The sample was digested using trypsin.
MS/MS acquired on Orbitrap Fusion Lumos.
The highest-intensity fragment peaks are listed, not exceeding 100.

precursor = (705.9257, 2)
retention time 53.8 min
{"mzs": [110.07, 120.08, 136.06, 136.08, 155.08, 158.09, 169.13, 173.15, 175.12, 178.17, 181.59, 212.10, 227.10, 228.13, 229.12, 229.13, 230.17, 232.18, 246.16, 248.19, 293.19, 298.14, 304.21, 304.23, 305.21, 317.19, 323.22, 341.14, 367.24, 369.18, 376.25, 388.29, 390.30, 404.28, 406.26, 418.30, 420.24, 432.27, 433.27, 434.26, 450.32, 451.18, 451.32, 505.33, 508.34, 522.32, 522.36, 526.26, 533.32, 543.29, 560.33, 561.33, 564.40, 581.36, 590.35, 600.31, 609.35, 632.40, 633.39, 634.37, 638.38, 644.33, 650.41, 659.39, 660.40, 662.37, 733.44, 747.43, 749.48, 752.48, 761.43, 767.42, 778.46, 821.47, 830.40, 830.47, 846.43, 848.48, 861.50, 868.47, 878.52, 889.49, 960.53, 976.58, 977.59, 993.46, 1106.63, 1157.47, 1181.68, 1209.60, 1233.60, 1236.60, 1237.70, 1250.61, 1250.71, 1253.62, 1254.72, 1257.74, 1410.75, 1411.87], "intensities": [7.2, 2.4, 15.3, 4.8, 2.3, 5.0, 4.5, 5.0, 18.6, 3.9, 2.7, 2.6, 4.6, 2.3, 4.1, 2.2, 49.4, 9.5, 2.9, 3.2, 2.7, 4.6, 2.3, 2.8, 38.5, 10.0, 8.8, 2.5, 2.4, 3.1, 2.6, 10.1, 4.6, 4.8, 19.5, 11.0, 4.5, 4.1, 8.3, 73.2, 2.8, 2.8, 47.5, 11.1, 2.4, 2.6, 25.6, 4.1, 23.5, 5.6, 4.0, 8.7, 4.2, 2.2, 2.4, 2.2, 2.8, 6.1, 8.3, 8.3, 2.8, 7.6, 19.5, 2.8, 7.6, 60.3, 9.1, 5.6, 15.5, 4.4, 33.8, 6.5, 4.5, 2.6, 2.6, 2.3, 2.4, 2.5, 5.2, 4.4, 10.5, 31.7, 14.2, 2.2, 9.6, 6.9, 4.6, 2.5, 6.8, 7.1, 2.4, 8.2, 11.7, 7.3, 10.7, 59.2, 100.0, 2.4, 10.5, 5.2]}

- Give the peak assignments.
  451.32 = y1, 522.36 = y2, 650.41 = y3, 749.48 = y4, 878.52 = y5, 977.59 = y6, 434.26 = b1, 533.32 = b2, 662.37 = b3, 761.43 = b4, 889.49 = b5, 960.53 = b6, 632.40 = y3-H2O, 633.39 = y3-NH3, 861.50 = y5-NH3, 406.26 = a1, 505.33 = a2, 634.37 = a3, 733.44 = a4, 305.21 = intact tag

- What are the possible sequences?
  {"[TMTpro]-EVEVQAK[TMTpro]": "almost certain, 99%"}
Probably co-isolated: [TMTpro]-QQVSTLK[TMTpro] [z=2] - 561.33 = b2, 564.40 = y2, 660.40 = b3, 747.43 = b4, 752.48 = y4, 848.48 = b5